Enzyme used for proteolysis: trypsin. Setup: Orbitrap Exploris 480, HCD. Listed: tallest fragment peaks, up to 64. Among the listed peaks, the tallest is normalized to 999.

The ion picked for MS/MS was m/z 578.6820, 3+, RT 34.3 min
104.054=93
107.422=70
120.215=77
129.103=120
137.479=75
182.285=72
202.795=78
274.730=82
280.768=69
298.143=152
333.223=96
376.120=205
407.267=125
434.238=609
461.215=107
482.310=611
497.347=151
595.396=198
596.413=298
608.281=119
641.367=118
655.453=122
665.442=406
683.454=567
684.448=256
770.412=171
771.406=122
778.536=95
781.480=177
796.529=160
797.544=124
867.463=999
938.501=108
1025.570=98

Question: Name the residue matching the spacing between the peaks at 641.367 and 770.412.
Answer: A difference of 129.045 is observed; it matches glutamate (E), residue mass 129.043.

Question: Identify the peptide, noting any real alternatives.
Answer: KILAAVSIAPEAYFLK
Assignment confidence: 99%
Lower-ranked matches: nothing close

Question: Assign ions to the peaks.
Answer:
m/z 129.103: y1-H2O
m/z 298.143: int APE
m/z 333.223: b7-H2O(2+)
m/z 407.267: y3
m/z 434.238: y7(2+)
m/z 497.347: b5
m/z 596.413: b6
m/z 641.367: y5
m/z 655.453: a7
m/z 665.442: b7-H2O
m/z 683.454: b7
m/z 770.412: y6
m/z 796.529: b8
m/z 867.463: y7
m/z 938.501: y8

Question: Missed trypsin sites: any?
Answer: 1 found, after K1.

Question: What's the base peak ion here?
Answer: What appears at m/z 867.463 is y7, namely the last 7 residues (PEAYFLK), charge 1+.

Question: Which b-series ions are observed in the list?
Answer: b5, b6, b7 and b8.

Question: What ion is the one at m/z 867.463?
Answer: m/z: 867.463 | Ion: y7 | Description: the last 7 residues (PEAYFLK), charge 1+